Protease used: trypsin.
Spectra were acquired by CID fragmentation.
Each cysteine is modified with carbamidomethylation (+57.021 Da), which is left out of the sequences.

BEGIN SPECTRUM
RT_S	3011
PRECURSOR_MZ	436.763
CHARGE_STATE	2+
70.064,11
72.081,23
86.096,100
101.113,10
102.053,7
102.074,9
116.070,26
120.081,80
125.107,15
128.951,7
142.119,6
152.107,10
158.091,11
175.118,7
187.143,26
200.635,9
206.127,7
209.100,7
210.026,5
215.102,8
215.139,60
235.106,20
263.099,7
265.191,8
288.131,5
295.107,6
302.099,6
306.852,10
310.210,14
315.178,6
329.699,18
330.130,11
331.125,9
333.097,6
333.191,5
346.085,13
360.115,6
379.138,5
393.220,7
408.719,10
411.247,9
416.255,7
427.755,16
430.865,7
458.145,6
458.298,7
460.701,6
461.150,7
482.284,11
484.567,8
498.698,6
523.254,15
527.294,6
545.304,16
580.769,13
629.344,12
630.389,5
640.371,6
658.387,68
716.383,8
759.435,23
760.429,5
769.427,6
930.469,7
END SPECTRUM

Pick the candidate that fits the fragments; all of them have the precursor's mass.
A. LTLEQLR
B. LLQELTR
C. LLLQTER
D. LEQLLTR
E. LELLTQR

The peptide is LTLEQLR (A).

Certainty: confident, 99%
Marked peaks: 86.096 [imm(L/I)], 102.053 [imm(E)], 158.091 [y1-NH3], 175.118 [y1], 187.143 [a2], 215.139 [b2], 310.210 [b3-H2O], 329.699 [y5^2], 427.755 [precursor-H2O^2], 527.294 [y4-H2O], 545.304 [y4], 640.371 [y5-H2O], 658.387 [y5], 759.435 [y6]